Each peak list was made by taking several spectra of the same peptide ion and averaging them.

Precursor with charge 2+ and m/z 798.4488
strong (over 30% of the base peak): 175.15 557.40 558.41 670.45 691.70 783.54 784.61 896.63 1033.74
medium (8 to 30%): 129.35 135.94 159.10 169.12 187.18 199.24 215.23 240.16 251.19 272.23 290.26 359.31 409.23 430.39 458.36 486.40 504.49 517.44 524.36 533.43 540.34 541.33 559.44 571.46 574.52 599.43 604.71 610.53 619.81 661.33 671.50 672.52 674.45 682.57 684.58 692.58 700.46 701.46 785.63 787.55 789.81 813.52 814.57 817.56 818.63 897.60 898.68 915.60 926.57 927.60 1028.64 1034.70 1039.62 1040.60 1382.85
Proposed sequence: TLGSGFHLLIPAVDR
Confidence: confident
Theoretical neutral mass: 1594.8831 Da
Explained intensity: 57%
Cleavages seen: 10 of 14
Order not fixed by the main ion series: T1-L2, G5-F6, P11-V13
Fragment assignments: 175.15: y1 | 187.18: a2 | 215.23: b2 | 272.23: b3 | 290.26: y2 | 359.31: b4 | 517.44: y9++ | 540.34: y5-NH3 | 557.40: y5 | 558.41: y5 isotope | 670.45: y6 | 671.50: y6 isotope | 691.70: y13++ | 700.46: b7 | 701.46: b7 isotope | 783.54: y7 | 784.61: y7 isotope | 789.81: precursor-H2O++ | 813.52: b8 | 814.57: b8 isotope | 896.63: y8 | 897.60: y8 isotope | 926.57: b9 | 1033.74: y9 | 1034.70: y9 isotope | 1039.62: b10

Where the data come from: The sample analysed here came from Zea mays. Peptides were fragmented with HCD. Fragment tolerance: 0.5 m/z.